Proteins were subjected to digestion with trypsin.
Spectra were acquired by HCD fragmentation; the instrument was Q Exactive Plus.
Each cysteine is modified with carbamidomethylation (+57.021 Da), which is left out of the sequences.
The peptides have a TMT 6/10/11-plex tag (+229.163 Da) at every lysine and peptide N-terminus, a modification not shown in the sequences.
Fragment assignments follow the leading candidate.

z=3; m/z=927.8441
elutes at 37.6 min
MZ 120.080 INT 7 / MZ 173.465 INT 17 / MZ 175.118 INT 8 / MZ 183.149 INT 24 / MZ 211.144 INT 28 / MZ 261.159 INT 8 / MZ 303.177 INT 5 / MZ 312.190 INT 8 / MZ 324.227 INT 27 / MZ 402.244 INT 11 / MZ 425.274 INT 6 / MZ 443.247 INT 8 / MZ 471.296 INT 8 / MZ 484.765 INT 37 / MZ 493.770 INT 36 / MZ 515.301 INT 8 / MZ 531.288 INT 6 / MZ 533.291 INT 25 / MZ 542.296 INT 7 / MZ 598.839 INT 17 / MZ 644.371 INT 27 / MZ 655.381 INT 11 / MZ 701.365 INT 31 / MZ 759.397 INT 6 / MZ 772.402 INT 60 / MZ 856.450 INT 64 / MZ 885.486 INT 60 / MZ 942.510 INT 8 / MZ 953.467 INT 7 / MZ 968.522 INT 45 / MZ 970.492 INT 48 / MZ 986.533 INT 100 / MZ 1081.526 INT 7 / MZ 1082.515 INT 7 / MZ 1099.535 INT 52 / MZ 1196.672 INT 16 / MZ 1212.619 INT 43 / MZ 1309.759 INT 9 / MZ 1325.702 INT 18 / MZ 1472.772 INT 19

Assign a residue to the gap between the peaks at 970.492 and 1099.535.
Between the peaks lies a gap of 129.043, matching glutamate (E), for which the residue mass is 129.043.

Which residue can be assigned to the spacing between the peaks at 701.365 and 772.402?
The residue matching the gap of 71.037 is alanine (A), residue mass 71.037.

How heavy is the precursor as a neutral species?
2780.510 Da, where the mass equals 3 times (m/z − 1.00728).

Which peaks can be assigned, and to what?
120.080: imm(F), 175.118: y1, 183.149: internal PI-CO, 211.144: internal PI, 261.159: internal LF, 303.177: y2, 312.190: internal ITP, 324.227: internal PIL, 402.244: y3, 425.274: internal ITPI, 471.296: internal PILF, 515.301: b3, 531.288: y4, 644.371: y5, 701.365: b5, 759.397: y6, 772.402: b6, 856.450: y7, 885.486: b7, 953.467: y8-NH3, 968.522: b8-H2O, 970.492: y8, 986.533: b8, 1081.526: y9-H2O, 1082.515: y9-NH3, 1099.535: y9, 1196.672: b10, 1212.619: y10, 1309.759: b11, 1325.702: y11, 1472.772: y12

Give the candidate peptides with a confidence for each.
AVDADAITPILFLLENPDLEVQR
Estimated confidence: 99%